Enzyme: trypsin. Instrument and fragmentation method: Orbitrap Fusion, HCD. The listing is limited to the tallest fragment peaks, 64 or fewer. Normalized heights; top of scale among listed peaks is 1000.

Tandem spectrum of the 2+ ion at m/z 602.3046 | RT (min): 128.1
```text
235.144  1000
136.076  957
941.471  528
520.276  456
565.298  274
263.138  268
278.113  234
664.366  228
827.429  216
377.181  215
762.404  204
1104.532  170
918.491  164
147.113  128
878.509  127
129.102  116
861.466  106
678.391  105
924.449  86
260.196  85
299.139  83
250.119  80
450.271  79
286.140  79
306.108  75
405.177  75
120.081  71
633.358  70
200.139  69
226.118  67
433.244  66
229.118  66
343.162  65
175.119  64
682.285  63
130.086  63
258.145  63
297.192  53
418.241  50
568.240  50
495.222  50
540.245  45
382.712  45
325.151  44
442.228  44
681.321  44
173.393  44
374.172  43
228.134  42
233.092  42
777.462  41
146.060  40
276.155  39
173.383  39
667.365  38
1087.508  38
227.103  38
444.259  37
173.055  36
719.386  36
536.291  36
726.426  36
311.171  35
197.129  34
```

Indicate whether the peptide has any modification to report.
Yes, record oxidation to kynurenine on W7.

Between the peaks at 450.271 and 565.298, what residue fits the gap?
That is a gap of 115.027, so it matches aspartate (D) (residue mass 115.027).

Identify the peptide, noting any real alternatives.
1. VYNYVDW(+3.99)IK (0.90)

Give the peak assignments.
- y1, 147.113
- y2, 260.196
- y3, 450.271
- y4, 565.298
- y5, 664.366
- y6, 827.429
- y7, 941.471
- y8, 1104.532
- b2, 263.138
- b3, 377.181
- b4, 540.245
- y1-H2O, 129.102
- y1-NH3, 130.086
- y3-NH3, 433.244
- y7-NH3, 924.449
- y8-NH3, 1087.508
- a2, 235.144
- internal YN-CO, 250.119
- internal YN, 278.113
- internal DW(+3.99), 306.108
- internal VDW(+3.99), 405.177
- internal YVDW(+3.99), 568.240
- imm. Y, 136.076

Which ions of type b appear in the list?
b2, b3 and b4.

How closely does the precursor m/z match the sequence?
Error -2.1 ppm vs. calculated m/z 602.3059.

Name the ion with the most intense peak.
m/z 235.144 is identified as a2, representing the first 2 residues (VY), charge 1+, minus CO.

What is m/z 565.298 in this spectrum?
m/z 565.298 = y4; the last 4 residues (DWIK), charge 1+.